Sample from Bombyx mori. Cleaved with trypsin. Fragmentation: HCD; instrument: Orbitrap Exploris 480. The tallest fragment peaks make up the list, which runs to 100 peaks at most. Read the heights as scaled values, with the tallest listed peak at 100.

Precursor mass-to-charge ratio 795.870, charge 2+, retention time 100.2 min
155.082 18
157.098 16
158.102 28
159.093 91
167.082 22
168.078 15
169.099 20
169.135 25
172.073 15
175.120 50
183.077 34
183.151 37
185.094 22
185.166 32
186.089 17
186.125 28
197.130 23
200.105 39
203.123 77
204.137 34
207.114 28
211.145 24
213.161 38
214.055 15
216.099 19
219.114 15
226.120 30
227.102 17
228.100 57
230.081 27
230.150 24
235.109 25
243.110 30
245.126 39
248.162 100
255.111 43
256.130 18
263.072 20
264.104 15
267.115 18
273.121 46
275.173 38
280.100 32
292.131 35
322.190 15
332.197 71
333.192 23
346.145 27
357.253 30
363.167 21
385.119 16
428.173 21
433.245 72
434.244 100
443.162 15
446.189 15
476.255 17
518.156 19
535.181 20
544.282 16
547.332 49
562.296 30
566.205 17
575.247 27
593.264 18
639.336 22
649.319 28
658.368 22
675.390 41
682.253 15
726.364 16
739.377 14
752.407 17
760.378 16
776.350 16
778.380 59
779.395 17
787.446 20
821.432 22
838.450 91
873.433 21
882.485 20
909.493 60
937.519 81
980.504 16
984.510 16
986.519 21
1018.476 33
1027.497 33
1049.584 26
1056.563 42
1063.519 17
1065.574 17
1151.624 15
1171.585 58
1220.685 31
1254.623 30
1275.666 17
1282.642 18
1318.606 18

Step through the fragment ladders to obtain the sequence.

The precursor appears at m/z 795.870 with charge 2+; its neutral mass is 1589.725 Da.

The y ions, taken from the C-terminus, build up from water plus a proton (19.018):
y2 248.162: +229.144 = a gap that could be K + T
y3 434.244: +186.082 = W
y4 547.332: +113.088 = L/I
y5 675.390: +128.058 = Q
y6 838.450: +163.060 = Y
y7 909.493: +71.043 = A
y8 1056.563: +147.070 = F
y9 1171.585: +115.022 = D
y10 1318.606: +147.021 = M(+15.99)
Interval from the last y ion to the full peptide (MH+): 272.13 = a gap (residues unknown)

In the b series, reading runs from the N-terminus and begins at a proton (1.007):
b1 172.073: +171.066 = N with the terminal +57.02
b2 273.121: +101.048 = T
b4 535.181: +262.060 = a gap that could be D + M(+15.99)
b5 682.253: +147.072 = F

Combined: [Carbamidomethyl]-NTM[Oxidation]DFAYQLW(229.144 Da). These steps give only the mass of each gap. Any L could be I.

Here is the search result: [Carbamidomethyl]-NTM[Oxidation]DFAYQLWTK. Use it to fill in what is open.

TK weighs 229.143, for the gap of 229.144.
The peptide's calculated mass is 1589.718 Da.

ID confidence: high
Fragment annotation: 159.093 -> imm(W); 172.073 -> b1; 230.150 -> y2-H2O; 245.126 -> a2; 248.162 -> y2; 255.111 -> b2-H2O; 273.121 -> b2; 363.167 -> AYQ internal; 434.244 -> y3; 476.255 -> AYQL internal; 518.156 -> b4-NH3; 535.181 -> b4; 547.332 -> y4; 658.368 -> y5-NH3; 675.390 -> y5; 682.253 -> b5; 821.432 -> y6-NH3; 838.450 -> y6; 909.493 -> y7; 1056.563 -> y8; 1171.585 -> y9; 1254.623 -> y10-CH4SO; 1318.606 -> y10